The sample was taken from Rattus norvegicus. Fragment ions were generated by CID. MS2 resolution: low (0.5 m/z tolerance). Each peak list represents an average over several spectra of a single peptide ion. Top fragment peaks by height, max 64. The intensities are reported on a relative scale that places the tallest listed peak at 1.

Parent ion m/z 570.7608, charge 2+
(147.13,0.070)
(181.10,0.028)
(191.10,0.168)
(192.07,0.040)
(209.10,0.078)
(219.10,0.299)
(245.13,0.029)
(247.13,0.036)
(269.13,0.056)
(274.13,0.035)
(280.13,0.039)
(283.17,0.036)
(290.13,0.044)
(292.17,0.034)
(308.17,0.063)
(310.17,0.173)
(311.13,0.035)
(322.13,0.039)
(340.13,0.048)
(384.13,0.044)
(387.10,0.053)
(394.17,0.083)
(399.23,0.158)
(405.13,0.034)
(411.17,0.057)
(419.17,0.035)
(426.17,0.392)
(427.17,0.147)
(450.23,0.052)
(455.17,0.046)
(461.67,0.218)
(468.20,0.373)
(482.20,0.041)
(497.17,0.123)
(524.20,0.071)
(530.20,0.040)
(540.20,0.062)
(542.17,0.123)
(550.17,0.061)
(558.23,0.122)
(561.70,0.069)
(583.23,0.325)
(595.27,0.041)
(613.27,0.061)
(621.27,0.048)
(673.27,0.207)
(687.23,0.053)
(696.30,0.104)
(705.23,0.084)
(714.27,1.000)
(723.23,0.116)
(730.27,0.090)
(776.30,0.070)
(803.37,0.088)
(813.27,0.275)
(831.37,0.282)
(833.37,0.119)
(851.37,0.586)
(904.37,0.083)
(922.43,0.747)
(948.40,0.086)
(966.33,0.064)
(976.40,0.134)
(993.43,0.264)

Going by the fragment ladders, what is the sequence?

The precursor, m/z 570.7608 with charge state 2+, has neutral mass 1139.507 Da.

In the y series, reading runs from the C-terminus and begins at water plus a proton (19.018):
y1 147.13: +128.11 = K/Q
y2 310.17: +163.04 = Y
y3 411.17: +101.00 = T
y4 468.20: +57.03 = G
y5 583.23: +115.03 = D
y6 714.27: +131.04 = M
y7 851.37: +137.10 = H
y8 922.43: +71.06 = A
y9 993.43: +71.00 = A
Difference between MH+ and the last y ion: 147.08 = F

b ions in order from the N-terminus, measured from a proton (1.007):
b2 219.10: +218.09 = a gap (could be A + F, or A + M(+15.99), or C + D, or M + S, in either order)
b3 290.13: +71.03 = A
b4 427.17: +137.04 = H
b5 558.23: +131.06 = M
b6 673.27: +115.04 = D
b7 730.27: +57.00 = G
b8 831.37: +101.10 = T
What is left from the last b ion to MH+ less water: 291.13 = a gap (could be K/Q + Y, in either order)

It matches FAAHMDGTYK, which is 1139.507 Da by calculation. Caveat: nothing in these steps tells K from Q.

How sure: very high
Explained peaks: 147.13: y1, 191.10: a2, 219.10: b2, 290.13: b3, 310.17: y2, 394.17: y3-NH3, 399.23: a4, 411.17: y3, 426.17: y7²⁺, 427.17: b4, 450.23: y4-H2O, 461.67: y8²⁺, 468.20: y4, 497.17: y9²⁺, 530.20: a5, 540.20: b5-H2O, 558.23: b5, 561.70: precursor-H2O²⁺, 583.23: y5, 673.27: b6, 696.30: y6-H2O, 714.27: y6, 730.27: b7, 803.37: a8, 813.27: b8-H2O, 831.37: b8, 833.37: y7-H2O, 851.37: y7, 904.37: y8-H2O, 922.43: y8, 976.40: b9-H2O or y9-NH3, 993.43: y9